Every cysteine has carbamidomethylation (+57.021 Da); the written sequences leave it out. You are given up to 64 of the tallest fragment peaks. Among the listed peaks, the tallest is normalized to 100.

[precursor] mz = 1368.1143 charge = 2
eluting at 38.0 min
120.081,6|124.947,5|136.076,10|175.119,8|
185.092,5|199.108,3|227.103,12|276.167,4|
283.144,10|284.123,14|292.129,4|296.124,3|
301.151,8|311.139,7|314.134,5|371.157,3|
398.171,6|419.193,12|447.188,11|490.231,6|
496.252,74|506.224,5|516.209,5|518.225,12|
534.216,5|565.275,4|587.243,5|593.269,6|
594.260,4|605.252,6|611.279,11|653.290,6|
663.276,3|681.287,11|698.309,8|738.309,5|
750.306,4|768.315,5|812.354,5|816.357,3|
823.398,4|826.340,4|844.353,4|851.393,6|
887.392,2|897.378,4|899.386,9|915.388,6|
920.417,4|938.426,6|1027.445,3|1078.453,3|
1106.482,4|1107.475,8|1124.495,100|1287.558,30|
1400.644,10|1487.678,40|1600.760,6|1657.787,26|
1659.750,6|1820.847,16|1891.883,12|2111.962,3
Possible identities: {"FYSPEGYAYGISLYPQSNSN(+0.98)GYTR": 0.99}
Mods: deamidation on N20
Calculated mass: 2734.2187 Da
Error: -1.7 ppm
Explained intensity: 84%
Fragment ions: 120.081: imm F, 136.076: imm Y, 175.119: y1+, 185.092: int. SP, 199.108: int. PE-CO, 227.103: int. PE, 276.167: y2+, 283.144: a2+, 284.123: int. PEG, 292.129: int. GYA, 296.124: int. SPE-H2O, 311.139: b2+, 314.134: int. SPE, 371.157: int. SPEG, 398.171: b3+, 447.188: int. PEGY, 496.252: y4+, 518.225: int. PEGYA, 593.269: y5-H2O+, 611.279: y5+, 653.290: a6+, 663.276: b6-H2O+, 681.287: b6+, 698.309: y6+, 812.354: y7+, 816.357: a7+, 826.340: b7-H2O+, 844.353: b7+, 887.392: a8+, 897.378: b8-H2O+, 899.386: y8+, 915.388: b8+, 1027.445: y9+, 1078.453: b9+, 1106.482: y10-H2O+, 1107.475: y10-NH3+, 1124.495: y10+, 1287.558: y11+, 1400.644: y12+, 1487.678: y13+, 1600.760: y14+, 1657.787: y15+, 1820.847: y16+, 1891.883: y17+, 2111.962: y19+

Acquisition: Digestion protease: trypsin. MS instrument: Q Exactive HF | fragmentation: HCD.